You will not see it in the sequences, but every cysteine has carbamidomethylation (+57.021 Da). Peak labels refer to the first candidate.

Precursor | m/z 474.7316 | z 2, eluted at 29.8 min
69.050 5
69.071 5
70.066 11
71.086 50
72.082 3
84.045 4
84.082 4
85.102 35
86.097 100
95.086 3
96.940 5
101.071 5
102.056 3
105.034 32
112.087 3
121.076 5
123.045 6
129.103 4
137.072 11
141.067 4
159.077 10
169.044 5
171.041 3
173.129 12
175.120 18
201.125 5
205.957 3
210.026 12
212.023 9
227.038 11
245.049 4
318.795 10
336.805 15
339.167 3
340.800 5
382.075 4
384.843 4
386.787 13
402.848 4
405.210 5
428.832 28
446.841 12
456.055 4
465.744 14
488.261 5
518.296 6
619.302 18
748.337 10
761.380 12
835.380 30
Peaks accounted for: 84.045 (imm E-18), 86.097 (imm L/I), 101.071 (imm Q), 102.056 (imm E), 112.087 (imm R-17), 173.129 (a2), 175.120 (y1), 201.125 (b2), 488.261 (y4), 619.302 (y5), 835.380 (y7)
Top hit: ISEMNAQR
Posterior probability: 0.99
Mods: none
Theoretical neutral mass: 947.4495 Da
Precursor error: -0.9 ppm
Backbone bonds with an ion: 5 of 7
Observed mass: 947.449 Da
Residues whose order the peaks leave open: N5-Q7

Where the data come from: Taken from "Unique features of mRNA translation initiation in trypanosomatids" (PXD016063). Organisms in this study: Leishmania tarentolae and Trypanosoma cruzi strain CL Brener. Proteins were subjected to digestion with trypsin. Mass spectrometer used: Q Exactive.